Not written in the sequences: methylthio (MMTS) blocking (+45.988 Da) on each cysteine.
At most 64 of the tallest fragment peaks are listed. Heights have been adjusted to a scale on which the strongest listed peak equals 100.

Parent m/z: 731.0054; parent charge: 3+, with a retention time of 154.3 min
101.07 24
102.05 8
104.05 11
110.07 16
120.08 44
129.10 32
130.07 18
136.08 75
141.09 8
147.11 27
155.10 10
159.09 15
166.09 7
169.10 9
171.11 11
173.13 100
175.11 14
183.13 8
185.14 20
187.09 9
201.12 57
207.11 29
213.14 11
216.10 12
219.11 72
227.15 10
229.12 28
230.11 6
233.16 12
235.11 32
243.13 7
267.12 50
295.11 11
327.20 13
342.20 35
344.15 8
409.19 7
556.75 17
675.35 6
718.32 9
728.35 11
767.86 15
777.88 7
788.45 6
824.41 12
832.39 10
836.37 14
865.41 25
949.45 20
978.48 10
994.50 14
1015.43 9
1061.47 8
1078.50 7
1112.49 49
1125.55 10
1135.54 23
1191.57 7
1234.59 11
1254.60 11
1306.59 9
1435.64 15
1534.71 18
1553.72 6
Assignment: YMNTQGEIEFLHCFATLK (90%)
Modifications: only the fixed ones; Chemical formula: C98H147N23O28S3; Share of listed intensity explained: 29%; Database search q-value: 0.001; Organism: Gallus gallus; Order taken from the database: Y1-M2, N3-Q5, G6-I8, C13-L17
Identified fragments: 101.07 = immonium Q | 102.05 = immonium E | 104.05 = immonium M | 110.07 = immonium H | 120.08 = immonium F | 136.08 = immonium Y | 147.11 = y_1 | 267.12 = a_2 | 295.11 = b_2 | 675.35 = y_11-18(2+) | 728.35 = y_6 | 832.39 = y_14-18(2+) | 865.41 = y_7 | 978.48 = y_8 | 1125.55 = y_9 | 1254.60 = y_10 | 1553.72 = y_13

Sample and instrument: The biological source of the sample is Gallus gallus. Sample conditions: strain: specific-pathogen-free White Leghorn; material: spleen; time: 4 days post-infection. The peptides result from digestion with trypsin. Data were collected on Q Exactive.